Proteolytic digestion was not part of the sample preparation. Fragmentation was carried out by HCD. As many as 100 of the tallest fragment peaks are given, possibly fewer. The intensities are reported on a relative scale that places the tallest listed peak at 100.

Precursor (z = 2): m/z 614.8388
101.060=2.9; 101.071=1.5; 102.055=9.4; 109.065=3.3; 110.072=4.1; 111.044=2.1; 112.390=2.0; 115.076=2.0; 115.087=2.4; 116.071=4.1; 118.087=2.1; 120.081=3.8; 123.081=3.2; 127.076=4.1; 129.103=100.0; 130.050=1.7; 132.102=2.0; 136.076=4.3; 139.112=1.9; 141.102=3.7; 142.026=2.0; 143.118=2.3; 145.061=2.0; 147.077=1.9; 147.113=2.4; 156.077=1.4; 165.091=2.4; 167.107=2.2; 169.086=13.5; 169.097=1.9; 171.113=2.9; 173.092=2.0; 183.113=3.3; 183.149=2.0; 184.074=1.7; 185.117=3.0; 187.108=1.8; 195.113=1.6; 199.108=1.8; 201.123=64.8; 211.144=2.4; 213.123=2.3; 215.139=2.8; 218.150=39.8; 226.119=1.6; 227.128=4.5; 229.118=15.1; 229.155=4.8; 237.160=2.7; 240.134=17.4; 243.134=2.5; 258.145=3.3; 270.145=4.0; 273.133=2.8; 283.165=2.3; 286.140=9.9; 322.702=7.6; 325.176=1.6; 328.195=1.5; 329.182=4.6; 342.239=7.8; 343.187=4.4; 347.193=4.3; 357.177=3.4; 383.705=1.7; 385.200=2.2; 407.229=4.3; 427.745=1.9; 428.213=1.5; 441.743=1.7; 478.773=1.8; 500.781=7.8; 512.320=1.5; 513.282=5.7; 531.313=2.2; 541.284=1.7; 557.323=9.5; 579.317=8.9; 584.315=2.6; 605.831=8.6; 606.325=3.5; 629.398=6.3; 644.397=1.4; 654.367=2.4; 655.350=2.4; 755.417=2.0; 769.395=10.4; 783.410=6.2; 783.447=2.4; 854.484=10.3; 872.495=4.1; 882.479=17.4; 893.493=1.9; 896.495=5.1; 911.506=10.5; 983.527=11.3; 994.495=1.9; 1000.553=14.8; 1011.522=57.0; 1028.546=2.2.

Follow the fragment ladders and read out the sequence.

The 2+ precursor ion, m/z 614.8388, has neutral mass 1227.663 Da.

y ladder (C-terminus first), start = water + proton (19.018):
y2 218.150: +199.132 = a gap consistent with A + K
y3 347.193: +129.043 = E
y? 872.495: +525.302 = residues not identified by this step
y? 1000.553: +128.058 = a gap consistent with Q, or A + G
Last y -> MH+ (whole peptide): 228.12 = a gap consistent with D + L/I, or E + V

b series from the N-terminal end, starting value H+ (1.007):
b2 229.118: +228.111 = a gap consistent with D + L/I, or E + V, or M + P
b3 286.140: +57.022 = G
b4 357.177: +71.037 = A
b5 428.213: +71.036 = A
b6 584.315: +156.102 = R
b7 655.350: +71.035 = A
b8 769.395: +114.045 = N
b9 882.479: +113.084 = L/I
b10 1011.522: +129.043 = E
Gap from the last b ion to MH+ - H2O: 199.14 = a gap consistent with A + K

These singly charged ions give only part of the sequence: <228.111>GAARANLE<199.132>. Leu and Ile weigh the same, so both are written L.

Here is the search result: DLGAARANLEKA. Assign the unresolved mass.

The gap of 228.111 is DL, calculated 228.111.
The gap of 199.132 is KA, calculated 199.132.
The whole peptide comes to 1227.657 Da, against 1227.663 measured.

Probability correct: 0.99
Peak identities:
immonium E 102.055
internal LG-CO 143.118
internal LG 171.113
a2 201.123
internal LE-CO 215.139
y2 218.150
b2 229.118
internal LE 243.134
a3 258.145
b3 286.140
y3-H2O 329.182
y3 347.193
b4 357.177
b8++ 385.200
y8-H2O++ 427.745
b5 428.213
b9++ 441.743
y10++ 500.781
y11++ 557.323
b6 584.315
p-H2O++ 605.831
p-NH3++ 606.325
b7 655.350
b8 769.395
y7-H2O 783.447
y8-H2O 854.484
y8 872.495
b9 882.479
y10-NH3 983.527
b10-NH3 994.495
y10 1000.553
b10 1011.522